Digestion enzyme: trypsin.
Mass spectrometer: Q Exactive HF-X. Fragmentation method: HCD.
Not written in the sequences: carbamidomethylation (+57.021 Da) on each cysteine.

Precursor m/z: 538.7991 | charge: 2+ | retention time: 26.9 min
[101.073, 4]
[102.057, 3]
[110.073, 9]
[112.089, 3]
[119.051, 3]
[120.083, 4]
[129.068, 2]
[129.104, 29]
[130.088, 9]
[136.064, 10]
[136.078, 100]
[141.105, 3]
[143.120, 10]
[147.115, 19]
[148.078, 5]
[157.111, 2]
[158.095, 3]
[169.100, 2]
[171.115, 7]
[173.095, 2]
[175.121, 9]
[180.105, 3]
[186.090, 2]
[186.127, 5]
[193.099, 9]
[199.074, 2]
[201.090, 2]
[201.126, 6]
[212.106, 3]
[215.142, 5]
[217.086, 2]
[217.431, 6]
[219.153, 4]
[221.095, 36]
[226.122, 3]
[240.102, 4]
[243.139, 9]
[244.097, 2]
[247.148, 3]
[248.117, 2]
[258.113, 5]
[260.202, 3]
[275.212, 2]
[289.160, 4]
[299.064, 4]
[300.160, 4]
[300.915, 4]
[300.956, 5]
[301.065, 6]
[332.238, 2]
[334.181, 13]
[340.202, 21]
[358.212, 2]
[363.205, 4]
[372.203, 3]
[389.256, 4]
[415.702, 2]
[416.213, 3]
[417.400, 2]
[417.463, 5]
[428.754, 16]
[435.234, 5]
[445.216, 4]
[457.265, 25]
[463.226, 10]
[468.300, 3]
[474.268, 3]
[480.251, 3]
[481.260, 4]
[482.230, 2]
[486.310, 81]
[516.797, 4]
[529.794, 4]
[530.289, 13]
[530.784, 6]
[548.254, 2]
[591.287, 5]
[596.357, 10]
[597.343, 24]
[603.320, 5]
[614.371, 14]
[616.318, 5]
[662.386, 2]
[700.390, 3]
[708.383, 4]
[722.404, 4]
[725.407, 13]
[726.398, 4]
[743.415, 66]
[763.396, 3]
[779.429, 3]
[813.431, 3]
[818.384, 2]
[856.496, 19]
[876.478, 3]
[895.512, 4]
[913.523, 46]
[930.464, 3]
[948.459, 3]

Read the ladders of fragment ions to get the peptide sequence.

Precursor record: m/z 538.7991 | charge 2+ | neutral mass 1075.584 Da.

For the y series, read from the C-terminus and start from water plus a proton (19.018):
y1 147.115: +128.097 = K
y2 275.212: +128.097 = K
y3 332.238: +57.026 = G
y4 389.256: +57.018 = G
y5 486.310: +97.054 = P
y6 614.371: +128.061 = Q
y7 743.415: +129.044 = E
y8 856.496: +113.081 = L/I
y9 913.523: +57.027 = G
From the final y ion to the full peptide (MH+): 163.07 = Y

The b ladder begins at 1.007 (a proton) and is read from the N-terminus:
b2 221.095: +220.088 = possibly G + Y (order not shown)
b3 334.181: +113.086 = L/I
b4 463.226: +129.045 = E
b5 591.287: +128.061 = Q

This spectrum was matched to YGIEQPGGKK, which has a computed mass of 1075.566 Da. Note that the steps do not separate L from I.

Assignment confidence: 99%
Peak annotations:
m/z 136.078: imm(Y)
m/z 486.310: y5
m/z 743.415: y7
m/z 913.523: y9
m/z 221.095: b2
m/z 129.104: y1-H2O
m/z 457.265: y9^2+
m/z 597.343: y6-NH3
m/z 340.202: internal PGGK
m/z 147.115: y1
m/z 856.496: y8
m/z 428.754: y8^2+
m/z 614.371: y6
m/z 530.289: prec-NH3^2+
m/z 725.407: y7-H2O
m/z 334.181: b3
m/z 143.120: internal GI-CO
m/z 463.226: b4
m/z 193.099: a2
m/z 130.088: y1-NH3
m/z 243.139: internal IE
m/z 171.115: internal GI
m/z 215.142: internal IE-CO
m/z 258.113: internal EQ
m/z 186.127: internal GK
m/z 591.287: b5
m/z 529.794: prec-H2O^2+
m/z 363.205: y7-H2O^2+
m/z 300.160: internal GIE
m/z 240.102: internal EQ-H2O
m/z 895.512: y9-H2O
m/z 389.256: y4
m/z 101.073: imm(Q)
m/z 445.216: b4-H2O
m/z 226.122: internal QP
m/z 212.106: internal PGG
m/z 102.057: imm(E)
m/z 332.238: y3
m/z 275.212: y2